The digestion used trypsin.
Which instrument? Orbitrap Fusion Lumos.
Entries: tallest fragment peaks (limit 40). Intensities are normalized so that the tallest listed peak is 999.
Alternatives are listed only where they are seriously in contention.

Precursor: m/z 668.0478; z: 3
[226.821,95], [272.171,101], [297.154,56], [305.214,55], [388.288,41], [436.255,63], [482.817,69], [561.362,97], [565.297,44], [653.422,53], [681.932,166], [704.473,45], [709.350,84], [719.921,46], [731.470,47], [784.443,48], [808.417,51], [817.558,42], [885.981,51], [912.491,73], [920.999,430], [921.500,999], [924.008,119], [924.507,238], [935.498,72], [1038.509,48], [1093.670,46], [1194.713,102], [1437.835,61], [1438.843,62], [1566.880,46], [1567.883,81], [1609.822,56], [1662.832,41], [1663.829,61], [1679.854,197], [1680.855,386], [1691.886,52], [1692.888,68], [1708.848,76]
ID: (+304.21)-MQ(+0.98)GSVTEFLK(+304.21)PR
Conf.: very strong
Other candidates: none
Modifications: a TMTpro tag on the N-terminus, deamidation on Q2 and a TMTpro tag on K10
Precursor mass error: +0.1 ppm
Precursor neutral mass: 2001.122 Da
Order taken from the database: G3-S4, P11-R12
Peak identities:
272.171 y2
704.473 y3
817.558 y4
482.817 y5^2
1093.670 y6
1194.713 y7
1437.835 y10
1566.880 y11
436.255 b1
565.297 b2
709.350 b4
808.417 b5
1038.509 b7
305.214 cleaved tag
1438.843 y10+i
1567.883 y11+i